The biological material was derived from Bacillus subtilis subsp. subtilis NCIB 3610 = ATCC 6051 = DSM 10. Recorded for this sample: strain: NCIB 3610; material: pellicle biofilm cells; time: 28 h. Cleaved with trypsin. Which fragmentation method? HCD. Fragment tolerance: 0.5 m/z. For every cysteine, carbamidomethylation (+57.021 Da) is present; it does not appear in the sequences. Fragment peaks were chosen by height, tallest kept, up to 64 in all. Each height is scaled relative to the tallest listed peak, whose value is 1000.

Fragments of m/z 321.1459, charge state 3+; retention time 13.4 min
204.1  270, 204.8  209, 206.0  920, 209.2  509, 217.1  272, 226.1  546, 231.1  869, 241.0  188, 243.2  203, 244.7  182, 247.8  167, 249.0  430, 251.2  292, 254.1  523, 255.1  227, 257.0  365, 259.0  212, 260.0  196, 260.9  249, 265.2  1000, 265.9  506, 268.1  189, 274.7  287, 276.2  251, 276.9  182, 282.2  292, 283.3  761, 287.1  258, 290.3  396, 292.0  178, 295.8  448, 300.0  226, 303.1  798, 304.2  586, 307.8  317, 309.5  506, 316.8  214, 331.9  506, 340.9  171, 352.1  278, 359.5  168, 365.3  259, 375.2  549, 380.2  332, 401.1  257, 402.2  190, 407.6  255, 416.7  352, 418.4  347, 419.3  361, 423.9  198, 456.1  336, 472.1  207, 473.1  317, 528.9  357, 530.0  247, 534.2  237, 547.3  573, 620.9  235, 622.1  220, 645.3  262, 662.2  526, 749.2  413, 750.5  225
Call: DPSDEDRK (prob. 0.99)
Mods: none | Calculated mass: 960.4149 Da | Error: +1.1 ppm | Explained intensity: 19% | Bonds covered: 6 of 7 | Organism: Bacillus subtilis | Order not fixed by the main ion series: R7-K8
Peak labels: y2 at 303.1, y3 at 418.4, y4 at 547.3, y5 at 662.2, y5^2 at 331.9, y6 at 749.2, y6^2 at 375.2, y7^2 at 423.9, b3 at 300.0, y3-17 at 401.1